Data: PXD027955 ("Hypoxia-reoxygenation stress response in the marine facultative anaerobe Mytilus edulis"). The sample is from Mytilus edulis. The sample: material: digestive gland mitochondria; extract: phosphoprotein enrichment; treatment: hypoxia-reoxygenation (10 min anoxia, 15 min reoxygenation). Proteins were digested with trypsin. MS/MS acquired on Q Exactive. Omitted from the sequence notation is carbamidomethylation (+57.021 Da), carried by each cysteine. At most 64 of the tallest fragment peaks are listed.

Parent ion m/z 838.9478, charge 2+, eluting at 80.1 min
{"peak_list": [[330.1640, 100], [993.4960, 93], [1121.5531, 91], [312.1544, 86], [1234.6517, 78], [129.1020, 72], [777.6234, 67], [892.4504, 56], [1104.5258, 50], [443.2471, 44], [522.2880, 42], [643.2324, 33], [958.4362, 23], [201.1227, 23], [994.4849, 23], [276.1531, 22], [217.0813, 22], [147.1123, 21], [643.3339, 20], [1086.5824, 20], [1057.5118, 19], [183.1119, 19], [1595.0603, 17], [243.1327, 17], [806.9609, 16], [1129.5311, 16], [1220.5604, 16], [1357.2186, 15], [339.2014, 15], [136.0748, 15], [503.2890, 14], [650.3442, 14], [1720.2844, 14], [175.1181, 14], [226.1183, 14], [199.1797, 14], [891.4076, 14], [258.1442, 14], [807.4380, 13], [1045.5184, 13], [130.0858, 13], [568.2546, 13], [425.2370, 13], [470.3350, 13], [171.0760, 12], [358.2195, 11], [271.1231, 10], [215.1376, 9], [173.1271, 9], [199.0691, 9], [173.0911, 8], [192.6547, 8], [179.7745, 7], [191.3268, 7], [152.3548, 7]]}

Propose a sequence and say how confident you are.
#1 ISELLQTNQQFVEK, 99%

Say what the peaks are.
147.1123 -> y1 | 276.1531 -> y2 | 522.2880 -> y4 | 650.3442 -> y5 | 892.4504 -> y7 | 993.4960 -> y8 | 1121.5531 -> y9 | 201.1227 -> b2 | 330.1640 -> b3 | 443.2471 -> b4 | 129.1020 -> y1-H2O | 130.0858 -> y1-NH3 | 258.1442 -> y2-H2O | 1104.5258 -> y9-NH3 | 183.1119 -> b2-H2O | 312.1544 -> b3-H2O | 425.2370 -> b4-H2O | 173.1271 -> a2 | 199.0691 -> int. SE-H2O | 215.1376 -> int. EL-CO | 217.0813 -> int. SE | 243.1327 -> int. EL

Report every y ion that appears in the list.
y1, y2, y4, y5, y7, y8 and y9.

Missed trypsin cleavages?
It has none.

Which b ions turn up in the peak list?
b2, b3 and b4.